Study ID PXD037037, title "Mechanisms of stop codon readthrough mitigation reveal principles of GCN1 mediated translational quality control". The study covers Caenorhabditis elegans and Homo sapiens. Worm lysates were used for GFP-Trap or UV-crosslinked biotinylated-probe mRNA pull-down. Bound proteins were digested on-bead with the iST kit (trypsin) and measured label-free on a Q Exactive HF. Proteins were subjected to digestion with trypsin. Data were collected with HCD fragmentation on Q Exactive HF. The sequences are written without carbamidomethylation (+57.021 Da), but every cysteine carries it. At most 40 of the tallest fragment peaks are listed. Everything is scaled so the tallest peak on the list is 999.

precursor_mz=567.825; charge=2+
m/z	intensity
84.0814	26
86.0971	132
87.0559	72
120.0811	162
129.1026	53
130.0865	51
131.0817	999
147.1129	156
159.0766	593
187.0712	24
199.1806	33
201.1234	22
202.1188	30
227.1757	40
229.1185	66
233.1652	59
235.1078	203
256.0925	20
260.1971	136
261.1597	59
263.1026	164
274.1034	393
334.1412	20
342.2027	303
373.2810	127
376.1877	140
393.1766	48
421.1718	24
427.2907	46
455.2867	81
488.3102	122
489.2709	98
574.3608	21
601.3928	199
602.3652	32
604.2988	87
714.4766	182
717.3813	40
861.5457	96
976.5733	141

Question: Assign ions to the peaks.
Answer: 147.1129 = y1, 260.1971 = y2, 373.2810 = y3, 488.3102 = y4, 601.3928 = y5, 714.4766 = y6, 861.5457 = y7, 976.5733 = y8, 159.0766 = b2, 274.1034 = b3, 421.1718 = b4, 129.1026 = y1-H2O, 130.0865 = y1-NH3, 256.0925 = b3-H2O, 131.0817 = a2, 393.1766 = a4, 187.0712 = AD internal, 199.1806 = LL-CO internal, 201.1234 = LD-CO internal, 227.1757 = LL internal, 229.1185 = LD internal, 233.1652 = FL-CO internal, 235.1078 = DF-CO internal, 261.1597 = FL internal, 263.1026 = DF internal, 334.1412 = ADF internal, 342.2027 = LLD internal, 376.1877 = DFL internal, 455.2867 = LLDL internal, 489.2709 = DFLL internal, 84.0814 = imm K-NH3, 86.0971 = imm L/I, 120.0811 = imm F

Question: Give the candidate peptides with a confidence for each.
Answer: SADFLLDLLK, secure

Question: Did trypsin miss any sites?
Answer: Zero missed sites.

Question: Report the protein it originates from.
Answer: Large ribosomal subunit protein uL22 (rpl-17, Q9BL19, Caenorhabditis elegans), residues 89 to 98.